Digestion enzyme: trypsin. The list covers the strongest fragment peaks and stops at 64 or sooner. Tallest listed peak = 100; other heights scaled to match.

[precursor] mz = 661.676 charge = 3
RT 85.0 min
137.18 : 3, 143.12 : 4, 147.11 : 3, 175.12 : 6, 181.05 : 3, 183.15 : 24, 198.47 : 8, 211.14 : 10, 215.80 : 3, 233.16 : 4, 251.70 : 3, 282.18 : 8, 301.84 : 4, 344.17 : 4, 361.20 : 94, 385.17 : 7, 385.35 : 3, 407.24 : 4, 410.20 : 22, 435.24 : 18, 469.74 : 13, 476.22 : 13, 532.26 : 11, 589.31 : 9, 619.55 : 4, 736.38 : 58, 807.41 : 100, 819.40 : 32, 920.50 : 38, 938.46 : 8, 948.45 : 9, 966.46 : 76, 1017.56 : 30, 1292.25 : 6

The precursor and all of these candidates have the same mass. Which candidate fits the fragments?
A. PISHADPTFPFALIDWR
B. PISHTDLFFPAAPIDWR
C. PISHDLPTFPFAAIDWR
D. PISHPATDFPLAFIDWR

The answer is D. The b and y ions that match come to 12 for A, 6 for B, 6 for C and 14 for D.

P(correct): 0.99
Annotated peaks: 175.12 = y(1) +R, 361.20 = y(2) +W, 476.22 = y(3) +D, 589.31 = y(4) +I, 736.38 = y(5) +F, 807.41 = y(6) +A, 920.50 = y(7) +L, 1017.56 = y(8) +P, 211.14 = b(2) +PI, 435.24 = b(4) +SH, 819.40 = b(8), 410.20 = b(8)++, 966.46 = b(9) +F, 532.26 = b(10)++ +P, 344.17 = y(2)-NH3, 948.45 = b(9)-H2O, 183.15 = a(2), 407.24 = a(4), 282.18 = int PLA, 385.17 = int PATD